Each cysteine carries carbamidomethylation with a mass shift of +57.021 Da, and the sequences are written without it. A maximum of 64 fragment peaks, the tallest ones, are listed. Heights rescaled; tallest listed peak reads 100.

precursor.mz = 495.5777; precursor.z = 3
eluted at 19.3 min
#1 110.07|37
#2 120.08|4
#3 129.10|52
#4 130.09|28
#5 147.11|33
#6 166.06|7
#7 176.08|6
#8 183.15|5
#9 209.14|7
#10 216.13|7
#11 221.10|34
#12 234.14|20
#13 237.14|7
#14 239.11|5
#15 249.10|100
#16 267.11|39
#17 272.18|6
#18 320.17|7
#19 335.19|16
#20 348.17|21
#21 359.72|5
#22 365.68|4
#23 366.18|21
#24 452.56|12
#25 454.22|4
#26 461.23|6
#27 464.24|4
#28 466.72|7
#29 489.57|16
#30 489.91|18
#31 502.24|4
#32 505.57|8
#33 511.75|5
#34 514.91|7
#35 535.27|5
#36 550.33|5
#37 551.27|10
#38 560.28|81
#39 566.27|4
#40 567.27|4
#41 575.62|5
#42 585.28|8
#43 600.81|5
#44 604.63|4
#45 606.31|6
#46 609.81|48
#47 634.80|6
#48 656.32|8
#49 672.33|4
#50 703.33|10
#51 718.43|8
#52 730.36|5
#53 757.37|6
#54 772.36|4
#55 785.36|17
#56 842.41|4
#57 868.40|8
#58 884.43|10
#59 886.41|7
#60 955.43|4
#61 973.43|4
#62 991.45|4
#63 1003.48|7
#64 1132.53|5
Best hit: EHVPREMAAETSK [0.99]
Elemental formula: C61H101N19O22S
Mass error: +1.6 ppm
Intensity explained: 75%
Backbone bonds with an ion: 10 of 12
Species: Homo sapiens
Interpreted peaks:
ion	m/z
y1	147.11
y2	234.14
y3	335.19
y4	464.24
y5	535.27
y6	606.31
y9(2+)	511.75
y10(2+)	560.28
y11(2+)	609.81
y12(3+)	452.56
b2	267.11
b3	366.18
y1-H2O	129.10
y1-NH3	130.09
y2-H2O	216.13
y10-H2O(2+)	551.27
y11-H2O(2+)	600.81
b2-H2O	249.10
b3-H2O	348.17
b6-H2O	730.36
b6-H2O(2+)	365.68
b8-H2O(2+)	466.72
b9-H2O	1003.48
b9-H2O(2+)	502.24
b10-H2O	1132.53
a2	239.11
parent-H2O(3+)	489.57
int. HV-CO	209.14
int. HV	237.14
int. PREMA	585.28
int. PREMAA	656.32
immonium H	110.07
parent-H2O(3+)+i	489.91

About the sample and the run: The sample analysed here came from Homo sapiens. Sample conditions: strain: U2OS; treatment: hydroxyurea; time: 24 h; extract: His10-SUMO-2 conjugate purification (denaturing). Digest: trypsin. Acquired with HCD fragmentation.